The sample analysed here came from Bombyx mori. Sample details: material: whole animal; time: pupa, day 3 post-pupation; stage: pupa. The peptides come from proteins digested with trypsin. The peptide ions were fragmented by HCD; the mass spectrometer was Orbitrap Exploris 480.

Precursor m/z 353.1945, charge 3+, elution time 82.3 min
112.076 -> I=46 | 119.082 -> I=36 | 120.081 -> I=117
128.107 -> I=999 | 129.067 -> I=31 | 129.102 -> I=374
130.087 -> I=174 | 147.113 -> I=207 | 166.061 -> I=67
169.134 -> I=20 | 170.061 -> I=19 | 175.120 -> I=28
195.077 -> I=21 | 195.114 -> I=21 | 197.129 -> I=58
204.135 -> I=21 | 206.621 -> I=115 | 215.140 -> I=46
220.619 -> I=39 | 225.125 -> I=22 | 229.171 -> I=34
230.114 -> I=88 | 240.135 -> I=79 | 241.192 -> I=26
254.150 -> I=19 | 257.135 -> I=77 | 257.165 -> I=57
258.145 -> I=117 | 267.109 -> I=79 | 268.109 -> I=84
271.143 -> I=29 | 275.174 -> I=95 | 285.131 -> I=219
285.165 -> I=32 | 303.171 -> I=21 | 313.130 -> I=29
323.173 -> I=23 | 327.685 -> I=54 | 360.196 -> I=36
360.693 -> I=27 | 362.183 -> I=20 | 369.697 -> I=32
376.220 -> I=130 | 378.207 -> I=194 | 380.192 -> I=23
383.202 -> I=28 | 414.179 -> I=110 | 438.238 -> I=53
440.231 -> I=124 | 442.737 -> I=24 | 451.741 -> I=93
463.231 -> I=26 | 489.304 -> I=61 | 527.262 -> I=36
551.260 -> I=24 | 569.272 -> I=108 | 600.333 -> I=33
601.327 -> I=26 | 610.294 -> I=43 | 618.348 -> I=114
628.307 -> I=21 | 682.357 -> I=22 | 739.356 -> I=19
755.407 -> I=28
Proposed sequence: [+42.0106]-IFHELTQK (confidence 0.90)
Chemical formula: C49H76N12O14 | Precursor error: +1.2 ppm | Share of listed intensity explained: 72% | Bonds covered: 7 of 7 | Observed mass: 1056.562 Da
Peak assignments:
- 120.081: imm(F)
- 128.107: a(1)
- 129.102: y(1)-H2O
- 130.087: y(1)-NH3
- 147.113: y(1)
- 197.129: int. LT-H2O
- 215.140: int. LT
- 220.619: b(3) 2+
- 230.114: int. TQ
- 258.145: y(2)-NH3
- 267.109: int. HE
- 275.174: y(2)
- 303.171: b(2)
- 362.183: int. HEL-H2O
- 369.697: y(6)-NH3 2+
- 376.220: y(3)
- 378.207: y(6) 2+
- 380.192: int. HEL
- 383.202: b(6)-H2O 2+
- 414.179: int. FHE
- 440.231: b(3)
- 442.737: y(7)-H2O 2+
- 451.741: y(7) 2+
- 489.304: y(4)
- 527.262: int. FHEL
- 551.260: b(4)-H2O
- 569.272: b(4)
- 600.333: y(5)-H2O
- 601.327: y(5)-NH3
- 618.348: y(5)
- 682.357: b(5)
- 755.407: y(6)